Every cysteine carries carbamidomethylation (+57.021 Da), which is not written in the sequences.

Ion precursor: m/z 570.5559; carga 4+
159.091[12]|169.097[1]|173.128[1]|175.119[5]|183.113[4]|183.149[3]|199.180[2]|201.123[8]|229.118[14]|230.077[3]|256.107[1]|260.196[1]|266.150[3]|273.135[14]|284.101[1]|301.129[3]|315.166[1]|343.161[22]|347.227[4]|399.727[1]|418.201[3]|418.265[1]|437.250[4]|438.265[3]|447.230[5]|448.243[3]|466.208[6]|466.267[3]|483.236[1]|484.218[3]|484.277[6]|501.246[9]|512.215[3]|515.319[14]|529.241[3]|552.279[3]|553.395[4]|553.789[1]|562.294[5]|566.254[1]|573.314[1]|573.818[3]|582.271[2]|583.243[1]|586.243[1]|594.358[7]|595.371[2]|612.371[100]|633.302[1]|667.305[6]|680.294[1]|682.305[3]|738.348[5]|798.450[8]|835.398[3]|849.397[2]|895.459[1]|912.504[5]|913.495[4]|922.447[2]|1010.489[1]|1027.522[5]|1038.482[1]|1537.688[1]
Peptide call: IIQHGKPEEIVLSPADDYVR - fairly high, 90%
Elemental formula: C102H163N27O32
Precursor mass error: -0.5 ppm
Share of listed intensity explained: 11%
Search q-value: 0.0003
From protein: Probable ATP-binding component of ABC transporter (PA5376, Q9HTI8)
Residues: 246-265
Organism: Pseudomonas aeruginosa
Measured neutral mass: 2278.194 Da
Order taken from the database: I1-I10, V11-S13, Y18-V19
Fragment assignments:
mz,ion
175.119,y1
199.180,a2
418.201,y7++
437.250,y3
552.279,y4
573.314,b10++
667.305,y5
738.348,y6
798.450,b15-NH3++
835.398,y7
Probably mixed in: LDNWPPASLK/2 at m/z 570.81, with b2 229.118, y2 260.196, b3 343.161, y3 347.227, y4 418.265, y5 515.319, b4 529.241, y6 612.371, y9 1027.522

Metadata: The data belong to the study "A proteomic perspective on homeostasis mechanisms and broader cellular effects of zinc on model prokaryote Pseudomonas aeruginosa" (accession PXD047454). Source organism: Pseudomonas aeruginosa PAO1. Digestion protease: trypsin. Data acquired on Q Exactive.